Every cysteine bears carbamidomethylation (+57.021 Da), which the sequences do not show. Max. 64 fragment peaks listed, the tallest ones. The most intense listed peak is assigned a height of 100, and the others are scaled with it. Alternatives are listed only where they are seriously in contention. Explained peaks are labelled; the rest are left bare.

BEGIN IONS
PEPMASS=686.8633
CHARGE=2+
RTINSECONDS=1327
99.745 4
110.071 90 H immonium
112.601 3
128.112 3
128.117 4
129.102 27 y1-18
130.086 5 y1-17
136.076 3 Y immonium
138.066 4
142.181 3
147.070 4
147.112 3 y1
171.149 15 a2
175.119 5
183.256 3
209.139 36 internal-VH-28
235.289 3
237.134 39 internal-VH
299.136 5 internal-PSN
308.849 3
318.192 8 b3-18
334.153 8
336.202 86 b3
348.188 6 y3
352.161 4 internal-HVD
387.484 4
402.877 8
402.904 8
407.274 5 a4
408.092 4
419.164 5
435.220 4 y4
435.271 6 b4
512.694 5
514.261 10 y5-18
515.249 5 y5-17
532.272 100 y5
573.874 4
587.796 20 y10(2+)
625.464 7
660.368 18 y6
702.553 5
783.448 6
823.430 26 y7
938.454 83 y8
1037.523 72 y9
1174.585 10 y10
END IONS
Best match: VVHVDYKPSNSK, almost certain, 99%
Modified residues: none
Molecular formula: C61H97N17O19
Monoisotopic mass: 1371.7147 Da
Mass error: -1.9 ppm
Explained intensity: 87%
Bonds covered: 9 of 11
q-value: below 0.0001

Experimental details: Origin (species): Schistosoma mansoni. Experimental condition: material: esophageal fragment of adult worm; time: adult, 45 days after mouse infection. The digesting enzyme was trypsin. The data come from Q Exactive HF.